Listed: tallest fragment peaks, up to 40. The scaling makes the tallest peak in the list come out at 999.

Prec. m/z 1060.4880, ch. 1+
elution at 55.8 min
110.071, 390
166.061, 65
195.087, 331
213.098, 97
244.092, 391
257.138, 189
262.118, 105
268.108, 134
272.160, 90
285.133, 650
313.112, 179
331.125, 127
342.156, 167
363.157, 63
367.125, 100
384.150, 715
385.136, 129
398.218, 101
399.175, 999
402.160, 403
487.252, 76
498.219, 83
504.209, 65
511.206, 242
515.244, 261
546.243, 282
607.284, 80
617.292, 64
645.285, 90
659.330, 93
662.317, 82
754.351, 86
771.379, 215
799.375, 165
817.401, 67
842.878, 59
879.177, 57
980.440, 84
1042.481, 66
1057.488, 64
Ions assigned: 262.118 y2, 399.175 y3, 546.243 y4, 659.330 y5, 817.401 y7, 244.092 b2, 331.125 b3, 402.160 b4, 515.244 b5, 662.317 b6, 799.375 b7, 384.150 b4-18, 385.136 b4-17, 498.219 b5-17, 645.285 b6-17, 487.252 a5, 771.379 a7, 1042.481 prec-18, 195.087 internal HG, 257.138 internal FH-28, 272.160 internal SAI, 285.133 internal FH, 342.156 internal FHG, 398.218 internal IFH, 110.071 Imm-H
Sequence: NESAIFHGW
Posterior probability: 99%
Chemical formula: C49H65N13O14 | Theoretical neutral mass: 1059.4774 Da | Matched intensity: 81% | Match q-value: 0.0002

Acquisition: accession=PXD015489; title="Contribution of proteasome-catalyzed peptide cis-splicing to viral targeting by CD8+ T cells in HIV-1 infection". Derived from Homo sapiens. Proteolytic digestion was not part of the sample preparation. The mass spectrometer was Orbitrap Fusion Lumos.